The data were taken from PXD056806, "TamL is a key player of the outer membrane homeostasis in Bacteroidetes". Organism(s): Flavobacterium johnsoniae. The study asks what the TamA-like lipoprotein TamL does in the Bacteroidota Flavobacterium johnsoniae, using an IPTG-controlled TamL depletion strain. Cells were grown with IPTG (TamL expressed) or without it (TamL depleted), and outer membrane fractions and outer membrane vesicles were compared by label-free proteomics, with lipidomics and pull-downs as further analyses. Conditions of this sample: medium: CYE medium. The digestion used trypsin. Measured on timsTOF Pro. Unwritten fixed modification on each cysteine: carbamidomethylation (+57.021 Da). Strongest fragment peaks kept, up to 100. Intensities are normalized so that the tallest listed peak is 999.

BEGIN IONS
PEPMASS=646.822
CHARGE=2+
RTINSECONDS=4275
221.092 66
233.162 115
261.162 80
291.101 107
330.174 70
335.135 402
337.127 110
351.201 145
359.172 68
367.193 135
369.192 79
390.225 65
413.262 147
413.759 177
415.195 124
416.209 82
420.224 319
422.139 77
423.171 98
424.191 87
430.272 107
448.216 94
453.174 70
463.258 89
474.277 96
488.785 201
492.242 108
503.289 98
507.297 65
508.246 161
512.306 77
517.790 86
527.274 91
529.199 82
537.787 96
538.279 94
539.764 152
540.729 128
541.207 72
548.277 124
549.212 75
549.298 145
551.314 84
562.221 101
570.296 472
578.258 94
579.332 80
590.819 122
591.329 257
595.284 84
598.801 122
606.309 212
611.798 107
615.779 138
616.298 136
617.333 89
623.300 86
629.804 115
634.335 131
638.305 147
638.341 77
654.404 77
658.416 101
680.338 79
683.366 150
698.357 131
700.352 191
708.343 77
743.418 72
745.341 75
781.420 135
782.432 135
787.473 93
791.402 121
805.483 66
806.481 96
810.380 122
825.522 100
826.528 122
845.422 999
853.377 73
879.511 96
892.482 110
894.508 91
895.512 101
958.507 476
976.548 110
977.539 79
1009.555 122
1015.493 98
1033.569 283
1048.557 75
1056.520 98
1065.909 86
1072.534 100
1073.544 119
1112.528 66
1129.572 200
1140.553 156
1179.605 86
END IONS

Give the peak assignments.
570.296 -> y4; 698.357 -> y5 +Q; 845.422 -> y6 +F; 958.507 -> y7 +L; 1129.572 -> y9 +GN; 221.092 -> b2 +YG; 335.135 -> b3 +N; 448.216 -> b4 +L; 595.284 -> b5 +F; 781.420 -> y6-CH4SO; 894.508 -> y7-CH4SO; 578.258 -> b5-NH3; 420.224 -> a4; 638.305 -> parent-NH3²⁺; 423.171 -> internal FQM[+15.9949]; 424.191 -> internal M[+15.9949]YL; 895.512 -> y7-CH4SO iso1

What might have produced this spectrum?
YGNLFQM[+15.9949]YLK (confidence 99%)

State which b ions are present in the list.
b2, b3, b4 and b5.